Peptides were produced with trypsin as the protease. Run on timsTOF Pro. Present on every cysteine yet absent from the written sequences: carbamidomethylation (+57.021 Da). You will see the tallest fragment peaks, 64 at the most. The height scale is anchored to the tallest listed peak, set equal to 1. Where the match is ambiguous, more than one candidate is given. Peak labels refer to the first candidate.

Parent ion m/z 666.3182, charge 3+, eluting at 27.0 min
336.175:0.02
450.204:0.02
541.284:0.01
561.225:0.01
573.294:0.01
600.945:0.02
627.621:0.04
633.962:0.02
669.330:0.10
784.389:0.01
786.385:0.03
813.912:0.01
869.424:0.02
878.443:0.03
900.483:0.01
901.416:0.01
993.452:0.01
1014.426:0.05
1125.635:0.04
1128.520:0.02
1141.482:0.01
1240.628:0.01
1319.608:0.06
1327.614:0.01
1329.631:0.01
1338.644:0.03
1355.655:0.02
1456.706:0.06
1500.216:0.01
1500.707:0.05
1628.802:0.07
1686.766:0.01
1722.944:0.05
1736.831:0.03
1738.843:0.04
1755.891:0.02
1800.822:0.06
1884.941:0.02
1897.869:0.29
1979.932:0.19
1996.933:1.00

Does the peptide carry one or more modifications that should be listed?
Negative.

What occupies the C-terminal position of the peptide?
R, that is, arginine.

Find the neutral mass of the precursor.
Neutral mass = 3 × (m/z − 1.00728) = 1995.933 Da.

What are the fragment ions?
573.29 y(4)+; 450.20 y(7)++ +NDP; 1014.43 y(8)+ +D; 1240.63 y(10)+ +LI; 669.33 y(11)++ +P; 1500.71 y(12)+ +Y; 1686.77 y(14)+ +GE; 1800.82 y(15)+ +N; 600.95 y(15)+++; 1897.87 y(16)+ +P; 1327.61 b(12)+; 1996.93 precursor+; 561.23 internal PNGEY

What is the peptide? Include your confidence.
VPNGEYPLIDNDPHFNR (confident)